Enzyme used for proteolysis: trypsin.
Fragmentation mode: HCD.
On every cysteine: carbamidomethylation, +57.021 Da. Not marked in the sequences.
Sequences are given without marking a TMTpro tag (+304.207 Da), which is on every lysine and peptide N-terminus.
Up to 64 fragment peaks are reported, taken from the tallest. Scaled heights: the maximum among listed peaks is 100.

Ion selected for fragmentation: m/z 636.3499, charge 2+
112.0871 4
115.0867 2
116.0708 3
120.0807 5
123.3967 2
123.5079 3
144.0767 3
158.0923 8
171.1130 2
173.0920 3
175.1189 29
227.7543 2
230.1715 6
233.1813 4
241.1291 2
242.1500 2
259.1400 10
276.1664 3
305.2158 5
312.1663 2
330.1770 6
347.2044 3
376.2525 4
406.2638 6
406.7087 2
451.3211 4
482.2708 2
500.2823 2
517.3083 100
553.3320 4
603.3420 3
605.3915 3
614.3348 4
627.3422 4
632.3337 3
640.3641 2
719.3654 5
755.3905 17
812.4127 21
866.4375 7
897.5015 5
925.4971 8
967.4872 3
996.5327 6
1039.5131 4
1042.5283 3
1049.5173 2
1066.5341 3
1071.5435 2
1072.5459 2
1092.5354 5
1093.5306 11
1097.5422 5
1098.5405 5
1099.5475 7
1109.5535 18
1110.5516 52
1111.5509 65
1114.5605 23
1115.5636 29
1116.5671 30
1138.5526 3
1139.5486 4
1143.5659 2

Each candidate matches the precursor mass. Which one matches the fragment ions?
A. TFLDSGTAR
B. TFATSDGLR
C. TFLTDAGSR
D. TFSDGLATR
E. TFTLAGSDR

Result: D, TFSDGLATR.

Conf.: 99%
Fragment matches: 112.0871 imm. R-NH3 | 120.0807 imm. F | 158.0923 y1-NH3 | 171.1130 int. GL | 173.0920 int. AT | 175.1189 y1 | 242.1500 int. GLA | 259.1400 y2-NH3 | 276.1664 y2 | 305.2158 cleaved tag | 330.1770 y3-NH3 | 347.2044 y3 | 406.2638 b1 | 500.2823 y5-NH3 | 517.3083 y5 | 553.3320 b2 | 627.3422 parent-H2O²⁺ | 632.3337 y6 | 640.3641 b3 | 719.3654 y7 | 755.3905 b4 | 812.4127 b5 | 866.4375 y8 | 897.5015 a6 | 925.4971 b6 | 996.5327 b7